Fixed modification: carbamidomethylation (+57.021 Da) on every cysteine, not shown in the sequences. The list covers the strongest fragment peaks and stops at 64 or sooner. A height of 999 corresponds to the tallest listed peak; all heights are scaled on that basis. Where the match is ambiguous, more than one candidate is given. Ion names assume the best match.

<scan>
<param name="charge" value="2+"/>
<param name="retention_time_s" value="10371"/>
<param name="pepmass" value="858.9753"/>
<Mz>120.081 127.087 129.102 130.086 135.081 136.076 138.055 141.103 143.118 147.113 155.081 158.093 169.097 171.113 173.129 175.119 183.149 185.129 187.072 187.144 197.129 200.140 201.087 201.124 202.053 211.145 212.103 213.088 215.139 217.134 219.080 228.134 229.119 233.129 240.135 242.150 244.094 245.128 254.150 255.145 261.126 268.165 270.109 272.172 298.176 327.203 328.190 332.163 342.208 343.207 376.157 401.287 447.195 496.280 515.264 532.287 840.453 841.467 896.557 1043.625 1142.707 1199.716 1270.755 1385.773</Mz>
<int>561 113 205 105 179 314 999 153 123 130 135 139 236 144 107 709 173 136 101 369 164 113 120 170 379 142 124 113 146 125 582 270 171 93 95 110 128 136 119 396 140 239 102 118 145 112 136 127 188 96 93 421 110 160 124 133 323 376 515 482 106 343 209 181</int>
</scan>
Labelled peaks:
  120.081 immonium F
  155.081 b2-64
  158.093 y1-17
  175.119 y1
  219.080 b2
  228.134 internal AGV
  244.094 internal DAG
  268.165 b3-64
  332.163 b3
  376.157 internal M[Oxidation]LD
  401.287 y3
  447.195 b4
  496.280 internal PAVID
  896.557 y8
  1043.625 y9
  1199.716 y11
  1270.755 y12
  1385.773 y13
First choice: AM[Oxidation]LDAGVFPAVIDLLR
Probability correct: 99%
Mods: oxidation on M2
Elemental formula: C78H129N19O22S
Calculated mass: 1715.9280 Da
Mass error: +4.7 ppm
Backbone bonds with an ion: 8 of 15
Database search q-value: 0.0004
Neutral mass: 1715.936 Da
Order not fixed by the main ion series: A1-M2, G6-V7, P9-D13

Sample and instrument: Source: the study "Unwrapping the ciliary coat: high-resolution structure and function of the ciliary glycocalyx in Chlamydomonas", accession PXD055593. Species of origin: Chlamydomonas reinhardtii. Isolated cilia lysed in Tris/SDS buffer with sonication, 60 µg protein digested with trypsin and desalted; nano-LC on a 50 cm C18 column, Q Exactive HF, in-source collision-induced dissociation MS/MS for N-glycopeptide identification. Experimental condition: strain: M32; genotype: wild type; material: isolated cilia. Enzymatic digestion was performed using trypsin. The instrument was Q Exactive HF, and the fragmentation method was HCD.